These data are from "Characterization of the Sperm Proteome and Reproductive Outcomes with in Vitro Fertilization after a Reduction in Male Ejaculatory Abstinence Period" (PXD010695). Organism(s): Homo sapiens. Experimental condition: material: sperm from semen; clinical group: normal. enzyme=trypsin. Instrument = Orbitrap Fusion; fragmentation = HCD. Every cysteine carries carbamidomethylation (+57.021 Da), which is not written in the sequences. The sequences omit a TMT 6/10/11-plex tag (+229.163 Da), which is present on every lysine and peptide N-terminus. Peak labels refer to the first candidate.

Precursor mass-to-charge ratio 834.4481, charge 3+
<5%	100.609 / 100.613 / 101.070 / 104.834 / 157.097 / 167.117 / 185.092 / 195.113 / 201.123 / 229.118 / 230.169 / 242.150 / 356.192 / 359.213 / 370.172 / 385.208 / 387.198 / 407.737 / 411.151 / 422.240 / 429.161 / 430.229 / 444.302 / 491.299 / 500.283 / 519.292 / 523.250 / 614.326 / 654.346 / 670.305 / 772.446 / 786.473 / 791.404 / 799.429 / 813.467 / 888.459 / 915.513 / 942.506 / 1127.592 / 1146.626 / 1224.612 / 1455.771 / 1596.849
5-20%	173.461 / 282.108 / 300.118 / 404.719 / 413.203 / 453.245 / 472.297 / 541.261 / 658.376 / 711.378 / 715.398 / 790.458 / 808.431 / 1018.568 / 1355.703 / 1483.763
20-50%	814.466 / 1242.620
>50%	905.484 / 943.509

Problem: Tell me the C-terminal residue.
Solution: D = aspartate.

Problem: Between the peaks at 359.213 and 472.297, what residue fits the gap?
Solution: Gap of 113.084 observed, consistent with residue mass 113.084 for leucine or isoleucine (L/I).

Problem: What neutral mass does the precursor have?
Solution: It comes to 2500.322 Da, via (m/z − 1.00728) × 3.

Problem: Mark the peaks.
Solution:
387.198 → y3
500.283 → y4
614.326 → y5
711.378 → y6
356.192 → y6^2+
808.431 → y7
404.719 → y7^2+
905.484 → y8
453.245 → y8^2+
1018.568 → y9
1146.626 → y10
359.213 → b1
472.297 → b2
658.376 → b3
715.398 → b4
814.466 → b5
943.509 → b6
1127.592 → b8
1242.620 → b9
1355.703 → b10
1483.763 → b11
1596.849 → b12
370.172 → y3-NH3
791.404 → y7-NH3
888.459 → y8-NH3
1224.612 → b9-H2O
444.302 → a2
786.473 → a5
915.513 → a6
1455.771 → a11
157.097 → int(GV)
167.117 → int(PP-CO)
185.092 → int(PS)
195.113 → int(PP)
201.123 → int(VE-CO)
229.118 → int(VE)
242.150 → int(LQ)
282.108 → int(PSD-H2O)
300.118 → int(PSD)
413.203 → int(VEPS)
422.240 → int(PPNI)
429.161 → int(EPSD)
519.292 → int(PPPNI)
541.261 → int(PSDLQ)
654.346 → int(PSDLQI)
101.070 → imm. Q
230.169 → tag ion

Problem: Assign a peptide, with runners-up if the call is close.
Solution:
1. EIWGVEPSDLQIPPPNIPRD (0.99)

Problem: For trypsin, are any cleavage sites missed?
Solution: Yes; the enzyme missed 1, after R19.

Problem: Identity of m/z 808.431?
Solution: You are looking at y7 at m/z 808.431, which corresponds to the last 7 residues (PPNIPRD), charge 1+.

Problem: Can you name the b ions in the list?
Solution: b1, b2, b3, b4, b5, b6, b8, b9, b10, b11 and b12.